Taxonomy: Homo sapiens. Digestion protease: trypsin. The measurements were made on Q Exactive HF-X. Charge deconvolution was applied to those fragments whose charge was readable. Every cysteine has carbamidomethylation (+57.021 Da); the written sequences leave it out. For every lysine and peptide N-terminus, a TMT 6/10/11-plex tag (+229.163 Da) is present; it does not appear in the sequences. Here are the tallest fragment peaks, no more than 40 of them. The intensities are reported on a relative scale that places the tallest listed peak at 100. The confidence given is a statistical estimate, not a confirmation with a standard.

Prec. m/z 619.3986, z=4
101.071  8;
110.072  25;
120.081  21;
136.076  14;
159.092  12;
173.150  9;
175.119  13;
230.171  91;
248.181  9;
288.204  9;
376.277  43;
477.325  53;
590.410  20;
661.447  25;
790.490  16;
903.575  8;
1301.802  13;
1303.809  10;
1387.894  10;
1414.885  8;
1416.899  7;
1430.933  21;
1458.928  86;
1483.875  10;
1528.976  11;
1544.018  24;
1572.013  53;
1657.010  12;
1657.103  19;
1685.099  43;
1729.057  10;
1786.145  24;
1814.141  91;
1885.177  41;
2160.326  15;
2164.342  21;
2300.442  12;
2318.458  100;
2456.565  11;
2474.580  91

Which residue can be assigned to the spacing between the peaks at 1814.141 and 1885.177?
Subtraction gives 71.036, which matches the residue mass of alanine (A) (71.037).

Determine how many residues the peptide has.
Residues: 14.

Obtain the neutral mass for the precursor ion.
Using (m/z − 1.00728) × 4, the mass is 2473.565 Da.

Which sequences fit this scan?
#1 SGLKKQELLEALTK	secure, 99%

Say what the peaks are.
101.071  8 [imm(Q)];
110.072  25 [?];
120.081  21 [?];
136.076  14 [?];
159.092  12 [?];
173.150  9 [?];
175.119  13 [?];
230.171  91 [intact tag];
248.181  9 [?];
288.204  9 [?];
376.277  43 [y1];
477.325  53 [y2];
590.410  20 [y3];
661.447  25 [y4];
790.490  16 [y5];
903.575  8 [y6];
1301.802  13 [?];
1303.809  10 [?];
1387.894  10 [?];
1414.885  8 [?];
1416.899  7 [?];
1430.933  21 [a7];
1458.928  86 [b7];
1483.875  10 [?];
1528.976  11 [?];
1544.018  24 [a8];
1572.013  53 [b8];
1657.010  12 [?];
1657.103  19 [a9];
1685.099  43 [b9];
1729.057  10 [?];
1786.145  24 [a10];
1814.141  91 [b10];
1885.177  41 [b11];
2160.326  15 [?];
2164.342  21 [?];
2300.442  12 [?];
2318.458  100 [?];
2456.565  11 [?];
2474.580  91 [precursor]

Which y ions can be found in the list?
y1, y2, y3, y4, y5 and y6.